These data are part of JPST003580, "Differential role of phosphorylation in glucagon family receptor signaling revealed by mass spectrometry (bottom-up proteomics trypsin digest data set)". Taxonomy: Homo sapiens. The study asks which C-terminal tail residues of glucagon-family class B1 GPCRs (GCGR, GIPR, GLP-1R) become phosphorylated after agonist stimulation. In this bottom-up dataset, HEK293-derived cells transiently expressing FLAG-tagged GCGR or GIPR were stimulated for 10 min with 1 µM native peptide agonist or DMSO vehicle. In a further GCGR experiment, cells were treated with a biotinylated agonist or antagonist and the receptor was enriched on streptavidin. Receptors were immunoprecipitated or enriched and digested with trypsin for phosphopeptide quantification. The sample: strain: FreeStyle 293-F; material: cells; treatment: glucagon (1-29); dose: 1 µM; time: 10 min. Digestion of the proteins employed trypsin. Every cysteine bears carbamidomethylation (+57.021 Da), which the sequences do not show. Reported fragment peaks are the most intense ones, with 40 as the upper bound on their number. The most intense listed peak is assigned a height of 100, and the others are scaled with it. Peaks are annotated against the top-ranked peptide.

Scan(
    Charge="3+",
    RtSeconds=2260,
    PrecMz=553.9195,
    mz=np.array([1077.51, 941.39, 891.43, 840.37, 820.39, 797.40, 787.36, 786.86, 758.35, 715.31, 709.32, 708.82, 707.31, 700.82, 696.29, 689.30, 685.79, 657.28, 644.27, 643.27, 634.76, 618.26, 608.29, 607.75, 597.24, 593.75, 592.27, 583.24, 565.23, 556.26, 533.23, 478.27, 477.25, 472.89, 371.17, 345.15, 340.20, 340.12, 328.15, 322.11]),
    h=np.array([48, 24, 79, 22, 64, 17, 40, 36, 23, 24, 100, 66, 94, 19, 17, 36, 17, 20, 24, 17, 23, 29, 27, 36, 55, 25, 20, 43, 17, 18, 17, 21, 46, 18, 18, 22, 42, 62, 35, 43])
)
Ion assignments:
y(3)	340.20
y(4)	477.25
y(5)	592.27
y(6)	707.31
y(7)	820.39
y(8)	891.43
y(9)	1077.51
y(12)^2	708.82
y(13)^2	758.35
y(14)^2	786.86
b(6)	583.24
b(8)	840.37
y(6)-H2O	689.30
y(6)-H2O^2	345.15
b(6)-H2O	565.23
int(SDH-H2O)	322.11
int(SDH)	340.12
y(12)^2 M+1	709.32
y(14)^2 M+1	787.36
Best candidate: SGVSDHWALDDHHAL 0.99
Mods: none
Formula: C72H102N22O24
Explained intensity: 64%
Cleavages seen: 10 of 14
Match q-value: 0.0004
Measured neutral mass: 1658.737 Da
Cleavage: one end was not made by the enzyme
Order not shown by the fragments: S4-H6, H13-L15